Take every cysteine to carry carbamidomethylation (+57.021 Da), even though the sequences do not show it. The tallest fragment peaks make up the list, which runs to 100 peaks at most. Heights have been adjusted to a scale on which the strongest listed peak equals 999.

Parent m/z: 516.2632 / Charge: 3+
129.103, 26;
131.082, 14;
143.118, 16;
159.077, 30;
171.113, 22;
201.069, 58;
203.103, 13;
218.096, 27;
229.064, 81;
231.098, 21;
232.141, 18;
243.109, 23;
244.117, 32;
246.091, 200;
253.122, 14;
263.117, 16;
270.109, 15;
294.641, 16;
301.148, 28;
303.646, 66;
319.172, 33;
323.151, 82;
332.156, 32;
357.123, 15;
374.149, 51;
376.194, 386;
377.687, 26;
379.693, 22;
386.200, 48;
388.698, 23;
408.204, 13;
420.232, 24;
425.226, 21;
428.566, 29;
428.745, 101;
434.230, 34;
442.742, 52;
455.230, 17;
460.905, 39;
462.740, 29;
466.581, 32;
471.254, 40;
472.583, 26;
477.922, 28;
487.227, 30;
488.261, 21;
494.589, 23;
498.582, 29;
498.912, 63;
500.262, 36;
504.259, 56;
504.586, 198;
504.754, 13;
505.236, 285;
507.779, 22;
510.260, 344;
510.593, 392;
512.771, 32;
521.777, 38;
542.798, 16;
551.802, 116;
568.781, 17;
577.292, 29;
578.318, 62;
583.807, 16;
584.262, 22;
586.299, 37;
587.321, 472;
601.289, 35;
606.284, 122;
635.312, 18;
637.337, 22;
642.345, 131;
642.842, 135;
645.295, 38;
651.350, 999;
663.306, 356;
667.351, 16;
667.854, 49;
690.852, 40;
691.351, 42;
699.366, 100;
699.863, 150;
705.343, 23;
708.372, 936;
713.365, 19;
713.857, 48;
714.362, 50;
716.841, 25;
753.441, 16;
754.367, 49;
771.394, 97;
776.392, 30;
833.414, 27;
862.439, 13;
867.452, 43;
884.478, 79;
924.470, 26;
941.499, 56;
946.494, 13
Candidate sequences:
- MNQARLGLGTEGSGR, very high
Modified residues: none
Calculated mass: 1545.7682 Da
Precursor mass error: -0.3 ppm
Explained intensity: 84%
Cleavages seen: 13 of 14
Precursor neutral mass: 1545.768 Da
Ions assigned:
| m/z | ion |
|---|---|
| 131.08 | int GT-28 |
| 143.12 | int LG-28 |
| 159.08 | int GT |
| 171.11 | int LG |
| 203.10 | int TE-28 |
| 218.10 | a2 |
| 229.06 | b2-17 |
| 231.10 | int TE |
| 232.14 | y2 |
| 243.11 | int NQ |
| 244.12 | y5-18(2+) |
| 246.09 | b2 |
| 253.12 | y5(2+) |
| 294.64 | y6-18(2+) |
| 301.15 | b5(2+) |
| 303.65 | y6(2+) |
| 319.17 | y3 |
| 323.15 | y7-18(2+) |
| 332.16 | y7(2+) |
| 357.12 | b3-17 |
| 374.15 | b3 |
| 376.19 | y4 |
| 377.69 | b7-17(2+) |
| 379.69 | y8-18(2+) |
| 386.20 | b7(2+) |
| 388.70 | y8(2+) |
| 408.20 | y9-18(2+) |
| 434.23 | b8-17(2+) |
| 442.74 | b8(2+) |
| 462.74 | b9-17(2+) |
| 471.25 | b9(2+) |
| 472.58 | y14(3+) |
| 487.23 | y5-18 |
| 505.24 | y5 |
| 510.26 | precursor-18(3+) |
| 510.59 | precursor-17(3+) |
| 512.77 | b10-18(2+) |
| 521.78 | b10(2+) |
| 542.80 | y11-18(2+) |
| 551.80 | y11(2+) |
| 577.29 | b11-18(2+) |
| 578.32 | y12-18(2+) |
| 584.26 | b5-17 |
| 586.30 | b11(2+) |
| 587.32 | y12(2+) |
| 601.29 | b5 |
| 606.28 | y6 |
| 642.35 | y13-18(2+) |
| 642.84 | y13-17(2+) |
| 645.30 | y7-18 |
| 651.35 | y13(2+) |
| 663.31 | y7 |
| 699.37 | y14-18(2+) |
| 699.86 | y14-17(2+) |
| 708.37 | y14(2+) |
| 754.37 | b7-17 |
| 771.39 | b7 |
| 776.39 | y8 |
| 833.41 | y9 |
| 867.45 | b8-17 |
| 884.48 | b8 |
| 924.47 | b9-17 |
| 941.50 | b9 |
| 946.49 | y10 |

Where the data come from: Sample conditions: run type: standard. Precursor fragmentation: HCD. The sample consists of synthetic peptides.